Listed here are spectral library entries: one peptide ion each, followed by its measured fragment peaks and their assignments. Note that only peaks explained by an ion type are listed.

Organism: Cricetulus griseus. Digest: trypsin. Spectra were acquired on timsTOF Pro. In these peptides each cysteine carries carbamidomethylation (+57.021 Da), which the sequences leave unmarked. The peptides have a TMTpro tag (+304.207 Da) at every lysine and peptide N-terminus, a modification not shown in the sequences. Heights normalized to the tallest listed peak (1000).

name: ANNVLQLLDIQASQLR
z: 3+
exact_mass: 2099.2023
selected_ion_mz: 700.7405
mzs: [604.336, 703.401, 816.484, 930.499, 490.297, 702.395, 175.117, 815.470, 1043.589, 574.329, 675.405, 944.545]
intensities: [1000, 905, 538, 517, 482, 348, 332, 295, 288, 212, 211, 138]
ion: ["b3", "b4", "b5", "y8", "b2", "y6", "y1", "y7", "y9", "y5", "a4", "b6"]
Probability correct: 99%

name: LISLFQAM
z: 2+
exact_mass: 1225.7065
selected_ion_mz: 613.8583
mzs: [120.082, 618.413, 731.497, 600.402, 531.380, 150.060, 713.485, 418.298, 703.502, 878.568, 850.570, 390.303, 590.421, 331.142, 104.055]
intensities: [1000, 904, 745, 406, 264, 259, 256, 237, 205, 205, 77, 69, 60, 54, 26]
ion: ["F immonium", "b3", "b4", "b3-H2O", "b2", "y1", "b4-H2O", "b1", "a4", "b5", "a5", "a1", "a3", "y3-H2O", "M immonium"]
Probability correct: 99%